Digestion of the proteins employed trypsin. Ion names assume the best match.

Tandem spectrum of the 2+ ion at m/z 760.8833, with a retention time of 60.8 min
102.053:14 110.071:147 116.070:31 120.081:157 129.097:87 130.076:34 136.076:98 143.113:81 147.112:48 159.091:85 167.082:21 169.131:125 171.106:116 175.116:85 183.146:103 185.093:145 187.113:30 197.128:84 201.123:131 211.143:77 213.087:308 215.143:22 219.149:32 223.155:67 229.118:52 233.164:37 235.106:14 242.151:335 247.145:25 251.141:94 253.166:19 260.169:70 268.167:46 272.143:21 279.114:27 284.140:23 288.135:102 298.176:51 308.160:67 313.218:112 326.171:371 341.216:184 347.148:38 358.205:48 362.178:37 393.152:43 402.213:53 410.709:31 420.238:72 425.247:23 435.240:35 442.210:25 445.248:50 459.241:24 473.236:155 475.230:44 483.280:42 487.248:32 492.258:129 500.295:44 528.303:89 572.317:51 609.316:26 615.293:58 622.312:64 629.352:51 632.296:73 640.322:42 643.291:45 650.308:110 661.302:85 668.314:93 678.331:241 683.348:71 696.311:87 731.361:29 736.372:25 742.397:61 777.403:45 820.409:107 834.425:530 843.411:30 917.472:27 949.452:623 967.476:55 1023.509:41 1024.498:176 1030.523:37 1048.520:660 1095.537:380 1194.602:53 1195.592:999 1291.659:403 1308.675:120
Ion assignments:
175.116	y1
435.240	y3
492.258	y4
678.331	y5
777.403	y6
834.425	y7
949.452	y8
475.230	y8 2+
1048.520	y9
1195.592	y10
1308.675	y11
213.087	b2
326.171	b3
473.236	b4
661.302	y5-NH3
1030.523	y9-H2O
1291.659	y11-NH3
308.160	b3-H2O
185.093	a2
298.176	a3
445.248	a4
211.143	internal PI
219.149	internal FV-CO
247.145	internal FV
120.081	imm F
136.076	imm Y
159.091	imm W
Sequence: DPIFVDGVWGPYR
Posterior probability: 99%
Lower-ranked matches: -
Mods: none; Chemical formula: C73H101N17O19; Share of listed intensity explained: 55%; Bond coverage: 10 of 12; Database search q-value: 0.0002; Precursor neutral mass: 1519.752 Da; Stretches of unproven order: D1-P2, P11-Y12